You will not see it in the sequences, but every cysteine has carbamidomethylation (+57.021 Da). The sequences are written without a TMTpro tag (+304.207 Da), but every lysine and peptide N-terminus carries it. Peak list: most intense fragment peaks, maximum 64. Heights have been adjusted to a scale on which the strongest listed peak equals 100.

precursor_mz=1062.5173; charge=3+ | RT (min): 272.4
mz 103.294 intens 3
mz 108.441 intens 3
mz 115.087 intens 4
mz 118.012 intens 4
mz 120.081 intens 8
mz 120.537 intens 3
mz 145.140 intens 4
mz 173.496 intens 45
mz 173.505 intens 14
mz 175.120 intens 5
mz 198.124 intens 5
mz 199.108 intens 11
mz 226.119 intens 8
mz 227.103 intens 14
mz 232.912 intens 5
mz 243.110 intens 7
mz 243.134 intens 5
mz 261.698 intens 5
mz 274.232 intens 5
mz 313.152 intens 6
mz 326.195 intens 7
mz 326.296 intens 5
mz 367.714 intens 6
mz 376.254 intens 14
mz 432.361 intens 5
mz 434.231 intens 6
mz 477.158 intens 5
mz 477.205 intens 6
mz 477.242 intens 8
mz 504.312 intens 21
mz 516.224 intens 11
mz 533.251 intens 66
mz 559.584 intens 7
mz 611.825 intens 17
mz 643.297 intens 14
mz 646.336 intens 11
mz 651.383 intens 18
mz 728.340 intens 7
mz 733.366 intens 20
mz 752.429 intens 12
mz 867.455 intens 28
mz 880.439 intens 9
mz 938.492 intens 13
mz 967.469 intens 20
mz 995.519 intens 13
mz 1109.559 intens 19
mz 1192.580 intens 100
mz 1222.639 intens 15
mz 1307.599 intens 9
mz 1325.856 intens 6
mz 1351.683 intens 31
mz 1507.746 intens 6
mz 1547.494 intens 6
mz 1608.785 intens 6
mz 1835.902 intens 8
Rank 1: AQFTDAGNLEPETSLDPQSFSLPTCR (prob. 0.99)
Modifications: only the fixed ones; Calculated monoisotopic mass: 3184.5307 Da; Precursor error: -0.2 ppm; Share of listed intensity explained: 72%; Protein's organism: Mus musculus; Precursor neutral mass: 3184.530 Da
Fragment assignments: 1192.580 = y10, 533.251 = y4, 1351.683 = b10, 867.455 = b5, 504.312 = b2, 733.366 = y6, 967.469 = y8, 1109.559 = b8, 651.383 = b3, 1222.639 = b9, 227.103 = internal EP, 643.297 = internal PETSLD, 376.254 = b1, 938.492 = b6, 995.519 = b7, 752.429 = b4, 516.224 = y4-NH3, 646.336 = y5, 199.108 = internal PT, 1307.599 = y11, 880.439 = y7, 120.081 = Imm-F, 226.119 = internal PQ, 243.110 = internal AGN, 313.152 = internal PQS, 1608.785 = y14, 198.124 = internal PQ-CO, 243.134 = internal LE, 175.120 = y1

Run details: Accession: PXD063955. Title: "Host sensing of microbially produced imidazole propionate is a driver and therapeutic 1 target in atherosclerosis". Sample source (organism): Mus musculus. Digestion enzyme: trypsin. Peptides were fragmented with HCD and the spectra were recorded on Orbitrap Fusion.